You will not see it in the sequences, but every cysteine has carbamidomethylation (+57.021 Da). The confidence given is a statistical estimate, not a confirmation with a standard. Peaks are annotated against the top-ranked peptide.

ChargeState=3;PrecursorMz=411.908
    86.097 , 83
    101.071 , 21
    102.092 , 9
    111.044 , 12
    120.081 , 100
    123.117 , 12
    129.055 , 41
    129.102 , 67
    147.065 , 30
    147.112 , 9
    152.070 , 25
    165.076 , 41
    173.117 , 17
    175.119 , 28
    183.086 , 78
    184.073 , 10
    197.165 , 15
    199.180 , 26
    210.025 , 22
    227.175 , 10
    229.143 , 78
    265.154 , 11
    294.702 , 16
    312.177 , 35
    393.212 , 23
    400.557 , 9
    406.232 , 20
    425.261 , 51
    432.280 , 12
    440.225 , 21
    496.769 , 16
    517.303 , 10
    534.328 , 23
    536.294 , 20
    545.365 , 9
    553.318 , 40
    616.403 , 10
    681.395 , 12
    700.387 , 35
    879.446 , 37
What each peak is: no ion series assigned
Sequences that fit: none found

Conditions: Species: Homo sapiens. Experimental condition: strain: HEK293T; material: cells; genotype: FLAG-KAP1 overexpression. The digest was prepared with trypsin. Tandem mass spectra were obtained on Q Exactive by means of HCD fragmentation.